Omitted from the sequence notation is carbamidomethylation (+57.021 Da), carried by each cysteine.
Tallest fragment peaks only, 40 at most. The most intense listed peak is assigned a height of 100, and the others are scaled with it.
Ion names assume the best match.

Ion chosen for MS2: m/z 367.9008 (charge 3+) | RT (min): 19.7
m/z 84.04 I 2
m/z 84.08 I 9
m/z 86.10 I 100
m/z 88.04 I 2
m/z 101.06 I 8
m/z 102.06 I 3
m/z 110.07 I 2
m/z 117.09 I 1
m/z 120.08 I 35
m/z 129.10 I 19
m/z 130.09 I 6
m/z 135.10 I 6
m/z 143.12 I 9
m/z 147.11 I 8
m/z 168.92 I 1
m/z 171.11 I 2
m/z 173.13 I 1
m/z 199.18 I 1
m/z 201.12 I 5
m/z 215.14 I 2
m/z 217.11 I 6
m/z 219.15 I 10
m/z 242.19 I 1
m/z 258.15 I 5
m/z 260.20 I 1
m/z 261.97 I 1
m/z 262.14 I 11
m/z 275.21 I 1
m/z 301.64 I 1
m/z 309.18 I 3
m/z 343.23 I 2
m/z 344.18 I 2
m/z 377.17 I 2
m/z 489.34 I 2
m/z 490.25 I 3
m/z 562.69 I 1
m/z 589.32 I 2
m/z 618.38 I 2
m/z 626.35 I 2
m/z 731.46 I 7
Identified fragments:
147.11  y1 +K
275.21  y2 +K
489.34  y4 +TL
618.38  y5 +E
731.46  y6 +L
201.12  b2 +LS
258.15  b3 +G
129.10  y1-18
130.09  y1-17
173.13  a2
143.12  int GL-28
171.11  int GL
215.14  int TL
242.19  int LK
343.23  int TLK
344.18  int LET
84.04  imm. E-18
84.08  imm. K-17
86.10  imm. L/I
102.06  imm. E
ID: LSGLLETLKK (99%)
Modified residues: none | Mass error: +0.1 ppm | Matched intensity: 65% | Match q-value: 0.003 | Neutral mass: 1100.681 Da | Order not fixed by the main ion series: L1-S2, T7-L8

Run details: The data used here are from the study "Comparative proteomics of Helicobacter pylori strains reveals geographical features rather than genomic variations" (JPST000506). Experimental condition: organism: Helicobacter pylori. Proteins were proteolysed with trypsin.